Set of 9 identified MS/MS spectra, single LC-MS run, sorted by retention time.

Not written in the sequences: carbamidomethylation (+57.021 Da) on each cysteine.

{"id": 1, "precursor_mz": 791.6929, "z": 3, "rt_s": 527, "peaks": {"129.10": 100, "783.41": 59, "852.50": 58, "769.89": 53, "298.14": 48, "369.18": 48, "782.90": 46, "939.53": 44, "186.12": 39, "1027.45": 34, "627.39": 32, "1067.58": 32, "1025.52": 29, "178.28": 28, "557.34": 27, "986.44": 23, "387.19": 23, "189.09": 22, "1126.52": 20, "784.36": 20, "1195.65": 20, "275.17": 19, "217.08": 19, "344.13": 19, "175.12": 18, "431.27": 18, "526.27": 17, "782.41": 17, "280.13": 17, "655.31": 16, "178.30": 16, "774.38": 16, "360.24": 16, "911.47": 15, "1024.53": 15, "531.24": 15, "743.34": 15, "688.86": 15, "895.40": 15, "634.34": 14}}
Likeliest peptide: SEGKEDVDKMQVDQEEGGHQK (prob. 0.90)
Elemental formula: C95H153N29O40S | Order not shown by the fragments: S1-E2, G3-K4, D6-Q11, D13-Q14, G17-H19, Q20-K21
Explained peaks: 275.17 is y2+, 526.27 is y5+, 655.31 is y6+, 784.36 is y7+, 1027.45 is y9+, 1126.52 is y10+, 986.44 is y17++, 217.08 is b2+, 531.24 is b5+, 129.10 is y1-H2O+, 895.40 is y8-NH3+, 189.09 is a2+

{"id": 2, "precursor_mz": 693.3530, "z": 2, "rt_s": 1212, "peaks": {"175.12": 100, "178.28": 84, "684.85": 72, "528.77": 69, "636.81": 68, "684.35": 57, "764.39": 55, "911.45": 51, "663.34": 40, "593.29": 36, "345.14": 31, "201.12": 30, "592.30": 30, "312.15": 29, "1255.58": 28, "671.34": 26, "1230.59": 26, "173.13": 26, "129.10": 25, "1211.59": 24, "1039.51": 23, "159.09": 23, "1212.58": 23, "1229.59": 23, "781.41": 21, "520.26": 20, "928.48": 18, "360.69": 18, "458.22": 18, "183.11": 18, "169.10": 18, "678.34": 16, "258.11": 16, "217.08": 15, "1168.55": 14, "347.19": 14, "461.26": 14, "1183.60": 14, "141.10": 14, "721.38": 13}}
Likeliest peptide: ISEQFTAMFRR (prob. 0.99)
Elemental formula: C61H96N18O17S | Order not shown by the fragments: T6-R10
Explained peaks: 175.12 is y1+, 781.41 is y6+, 928.48 is y7+, 528.77 is y8++, 593.29 is y9++, 636.81 is y10++, 201.12 is b2+, 458.22 is b4+, 1211.59 is b10+, 461.26 is y3-NH3+, 592.30 is y4-NH3+, 663.34 is y5-NH3+, 764.39 is y6-NH3+, 911.45 is y7-NH3+, 1039.51 is y8-NH3+, 520.26 is y8-NH3++, 1168.55 is y9-NH3+, 1255.58 is y10-NH3+, 183.11 is b2-H2O+, 312.15 is b3-H2O+, 173.13 is a2+, 1183.60 is a10+, 684.35 is precursor-H2O++, 684.85 is precursor-NH3++, 217.08 is internal SE, 258.11 is internal EQ, 345.14 is internal SEQ

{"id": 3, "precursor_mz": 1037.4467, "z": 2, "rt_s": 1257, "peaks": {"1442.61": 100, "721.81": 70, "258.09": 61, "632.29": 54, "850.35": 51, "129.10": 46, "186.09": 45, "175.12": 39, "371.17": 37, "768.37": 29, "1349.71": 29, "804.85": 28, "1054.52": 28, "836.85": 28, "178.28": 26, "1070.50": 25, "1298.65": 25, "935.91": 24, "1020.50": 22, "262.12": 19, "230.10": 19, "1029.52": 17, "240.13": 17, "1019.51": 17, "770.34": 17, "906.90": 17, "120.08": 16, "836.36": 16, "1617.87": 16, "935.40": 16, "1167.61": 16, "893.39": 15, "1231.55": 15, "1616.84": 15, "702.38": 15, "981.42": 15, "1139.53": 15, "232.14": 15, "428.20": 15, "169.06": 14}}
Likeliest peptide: GQFESHLRDCPDPCIGW (prob. 0.90)
Elemental formula: C89H128N26O28S2 | Order not shown by the fragments: G1-Q2, F3-D9, C10-D12
Explained peaks: 262.12 is y2+, 632.29 is y5+, 186.09 is b2+, 1070.50 is b9+, 1442.61 is b12+, 721.81 is b12++, 770.34 is b13++, 850.35 is b14++, 906.90 is b15++, 935.40 is b16++, 935.91 is y15-H2O++, 169.06 is b2-NH3+, 230.10 is internal CP-CO, 258.09 is internal CP, 371.17 is internal PCI, 428.20 is internal PCIG, 120.08 is F immonium

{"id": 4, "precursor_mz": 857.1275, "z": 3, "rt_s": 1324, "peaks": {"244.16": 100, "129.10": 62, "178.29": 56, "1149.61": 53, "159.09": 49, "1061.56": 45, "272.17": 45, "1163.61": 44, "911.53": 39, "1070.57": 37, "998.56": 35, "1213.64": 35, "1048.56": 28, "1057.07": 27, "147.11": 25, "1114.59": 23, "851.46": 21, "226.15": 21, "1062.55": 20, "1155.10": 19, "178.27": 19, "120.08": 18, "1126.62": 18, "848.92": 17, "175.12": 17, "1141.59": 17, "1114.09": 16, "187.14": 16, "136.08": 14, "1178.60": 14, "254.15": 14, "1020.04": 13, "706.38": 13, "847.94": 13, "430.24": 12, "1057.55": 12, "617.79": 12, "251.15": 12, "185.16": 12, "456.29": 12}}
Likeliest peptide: KIVDQIRPDRQTLMWSATWPK (prob. 0.90)
Elemental formula: C116H185N33O31S | Order not shown by the fragments: K1-D4, Q5-A17
Explained peaks: 147.11 is y1+, 244.16 is y2+, 430.24 is y3+, 1057.55 is y17++, 1020.04 is b17++, 1070.57 is b18++, 1163.61 is b19++, 129.10 is y1-H2O+, 226.15 is y2-H2O+, 1048.56 is y17-H2O++, 1061.56 is b18-H2O++, 1155.10 is b19-NH3++, 851.46 is precursor-NH3+++, 159.09 is W immonium

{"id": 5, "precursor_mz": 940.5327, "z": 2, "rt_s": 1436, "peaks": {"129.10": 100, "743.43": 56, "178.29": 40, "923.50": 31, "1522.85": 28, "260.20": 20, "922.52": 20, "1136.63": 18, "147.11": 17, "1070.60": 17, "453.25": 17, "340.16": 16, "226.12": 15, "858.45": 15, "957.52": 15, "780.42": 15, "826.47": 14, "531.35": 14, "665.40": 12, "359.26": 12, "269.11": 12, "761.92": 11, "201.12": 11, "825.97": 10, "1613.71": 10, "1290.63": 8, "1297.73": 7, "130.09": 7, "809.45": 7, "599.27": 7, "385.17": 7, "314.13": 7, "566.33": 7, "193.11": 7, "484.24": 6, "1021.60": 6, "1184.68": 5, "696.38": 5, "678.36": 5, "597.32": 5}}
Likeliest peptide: DIKPQNLLVDPDTAVLK via the M+1 peak (prob. 0.90)
Elemental formula: C84H143N21O27 | Order not shown by the fragments: D1-I2, P4-Q5, N6-L7, P11-D12, T13-A14
Explained peaks: 147.11 is y1+, 260.20 is y2+, 359.26 is y3+, 531.35 is y5+, 743.43 is y7+, 858.45 is y8+, 957.52 is y9+, 1070.60 is y10+, 1297.73 is y12+, 1522.85 is y14+, 761.92 is y14++, 825.97 is y15++, 809.45 is b7+, 922.52 is b8+, 1021.60 is b9+, 1136.63 is b10+, 129.10 is y1-H2O+, 130.09 is y1-NH3+, 678.36 is b6-H2O+, 201.12 is a2+, 226.12 is internal PQ, 314.13 is internal PDT, 340.16 is internal PQN, 385.17 is internal PDTA, 453.25 is internal PQNL, 566.33 is internal PQNLL, 597.32 is internal PDTAVL, 665.40 is internal PQNLLV, 826.47 is y15++ 13C

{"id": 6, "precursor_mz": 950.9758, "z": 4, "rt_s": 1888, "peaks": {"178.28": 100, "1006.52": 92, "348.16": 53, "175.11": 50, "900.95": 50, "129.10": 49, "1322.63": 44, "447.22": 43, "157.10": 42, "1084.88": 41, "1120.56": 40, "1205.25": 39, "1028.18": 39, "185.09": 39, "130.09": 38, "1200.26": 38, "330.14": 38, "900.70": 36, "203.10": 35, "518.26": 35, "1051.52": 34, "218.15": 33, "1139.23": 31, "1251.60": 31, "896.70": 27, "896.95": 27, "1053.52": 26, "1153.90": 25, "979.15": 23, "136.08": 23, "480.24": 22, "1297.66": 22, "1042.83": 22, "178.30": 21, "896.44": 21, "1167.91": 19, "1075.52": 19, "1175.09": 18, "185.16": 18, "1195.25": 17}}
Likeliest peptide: TTPSYVAFTDTERLIGDAAKNQVAMNPTNTIFDAK (prob. 0.90)
Elemental formula: C166H262N44O56S | Order not shown by the fragments: S4-V6, A7-I15, G16-A19, K20-V23, P27-I31, F32-D33, A34-K35
Explained peaks: 218.15 is y2+, 480.24 is y4+, 1006.52 is y9+, 1120.56 is y10+, 1251.60 is y11+, 1322.63 is y12+, 896.44 is y16++, 1053.52 is y20++, 1051.52 is y29+++, 1167.91 is y32+++, 1200.26 is y33+++, 203.10 is b2+, 1195.25 is b33+++, 129.10 is y1-H2O+, 130.09 is y1-NH3+, 185.09 is b2-H2O+, 175.11 is a2+, 330.14 is internal PSY-H2O, 348.16 is internal PSY, 447.22 is internal PSYV, 518.26 is internal PSYVA, 136.08 is Y immonium, 896.95 is y16++ 13C

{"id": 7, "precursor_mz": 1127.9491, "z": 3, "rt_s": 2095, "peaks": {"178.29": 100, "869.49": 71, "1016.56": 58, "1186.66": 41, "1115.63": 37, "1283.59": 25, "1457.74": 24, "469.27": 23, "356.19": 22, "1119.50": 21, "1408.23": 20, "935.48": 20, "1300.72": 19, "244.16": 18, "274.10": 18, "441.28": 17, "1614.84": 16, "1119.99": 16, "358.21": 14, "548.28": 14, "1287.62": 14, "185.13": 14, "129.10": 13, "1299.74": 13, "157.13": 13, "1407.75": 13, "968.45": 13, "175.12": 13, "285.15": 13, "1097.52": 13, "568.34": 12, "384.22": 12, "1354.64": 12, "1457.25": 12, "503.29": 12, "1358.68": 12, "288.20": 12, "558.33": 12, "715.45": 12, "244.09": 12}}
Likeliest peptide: AIGNIVTGTDEQTQKVIDAGALAVFPSLLTNPK (prob. 0.90)
Elemental formula: C150H249N39O49 | Order not shown by the fragments: A1-I2, G3-N4, T7-A21, P26-T30, P32-K33
Explained peaks: 244.16 is y2+, 358.21 is y3+, 869.49 is y8+, 1016.56 is y9+, 1115.63 is y10+, 558.33 is y10++, 1186.66 is y11+, 1299.74 is y12+, 1407.75 is y27++, 1457.25 is y28++, 185.13 is b2+, 356.19 is b4+, 469.27 is b5+, 568.34 is b6+, 129.10 is y1-H2O+, 1283.59 is b13-NH3+, 157.13 is a2+, 441.28 is a5+, 244.09 is internal DAG, 274.10 is internal GTD, 285.15 is internal IGN, 384.22 is internal GNIV

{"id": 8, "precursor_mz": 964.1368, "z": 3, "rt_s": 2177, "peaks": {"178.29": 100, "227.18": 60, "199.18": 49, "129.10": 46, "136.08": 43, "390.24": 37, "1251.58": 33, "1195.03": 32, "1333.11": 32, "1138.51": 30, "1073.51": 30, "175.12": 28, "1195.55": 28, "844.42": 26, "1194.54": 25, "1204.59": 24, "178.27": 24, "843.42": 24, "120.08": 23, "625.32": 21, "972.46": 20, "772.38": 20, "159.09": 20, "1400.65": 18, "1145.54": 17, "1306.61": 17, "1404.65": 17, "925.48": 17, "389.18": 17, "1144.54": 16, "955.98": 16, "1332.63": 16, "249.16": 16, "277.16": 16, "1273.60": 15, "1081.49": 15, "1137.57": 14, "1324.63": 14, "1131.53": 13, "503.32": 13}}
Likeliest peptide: ILYLLNQGEHFGTMEATEAFFAMTR (prob. 0.99)
Elemental formula: C131H196N32O38S2 | Order not shown by the fragments: L5-T13, F21-T24
Explained peaks: 175.12 is y1+, 625.32 is y5+, 772.38 is y6+, 843.42 is y7+, 972.46 is y8+, 1073.51 is y9+, 1144.54 is y10+, 1273.60 is y11+, 1404.65 is y12+, 1194.54 is y21++, 1332.63 is y23++, 227.18 is b2+, 390.24 is b3+, 503.32 is b4+, 199.18 is a2+, 249.16 is internal LY-CO, 277.16 is internal LY, 120.08 is F immonium, 136.08 is Y immonium, 1145.54 is y10+ 13C

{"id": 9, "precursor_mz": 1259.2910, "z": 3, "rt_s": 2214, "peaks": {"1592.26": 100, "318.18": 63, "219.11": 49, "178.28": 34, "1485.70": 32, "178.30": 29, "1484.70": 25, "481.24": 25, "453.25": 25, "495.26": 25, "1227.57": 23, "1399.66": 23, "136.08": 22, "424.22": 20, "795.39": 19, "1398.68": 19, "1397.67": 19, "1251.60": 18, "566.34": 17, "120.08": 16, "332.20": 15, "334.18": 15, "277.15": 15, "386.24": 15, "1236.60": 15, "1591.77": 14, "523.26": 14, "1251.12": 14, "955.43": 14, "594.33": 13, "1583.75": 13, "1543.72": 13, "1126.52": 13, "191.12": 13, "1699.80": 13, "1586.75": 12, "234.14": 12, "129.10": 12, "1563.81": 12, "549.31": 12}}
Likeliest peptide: FAVYLPPQAESGKCPALYWLSGLTCTEQNFISK (prob. 0.90)
Elemental formula: C173H259N41O50S2 | Order not shown by the fragments: F1-A2, P6-L20, G22-L23, C25-I31, S32-K33
Explained peaks: 234.14 is y2+, 1126.52 is y9+, 1227.57 is y10+, 1397.67 is y12+, 1484.70 is y13+, 1591.77 is y28++, 219.11 is b2+, 318.18 is b3+, 481.24 is b4+, 594.33 is b5+, 129.10 is y1-H2O+, 424.22 is y7-H2O++, 1485.70 is y26-H2O++, 1699.80 is b16-NH3+, 191.12 is a2+, 453.25 is a4+, 566.34 is a5+, 277.15 is internal YL, 334.18 is internal AVY, 120.08 is F immonium, 136.08 is Y immonium

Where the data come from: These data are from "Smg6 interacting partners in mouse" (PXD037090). Species: Mus musculus. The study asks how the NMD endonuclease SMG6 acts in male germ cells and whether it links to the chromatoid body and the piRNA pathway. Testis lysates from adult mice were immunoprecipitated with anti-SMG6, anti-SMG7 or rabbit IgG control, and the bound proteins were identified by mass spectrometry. Sample conditions: material: chromatoid body from testis; genotype: Smg6 germ-cell conditional knockout (Ngn3-Cre); extract: DDX4 immunoprecipitation (chromatoid body isolation). Digestion protease: trypsin. Mass spectrometer LTQ Orbitrap Elite, fragmentation HCD.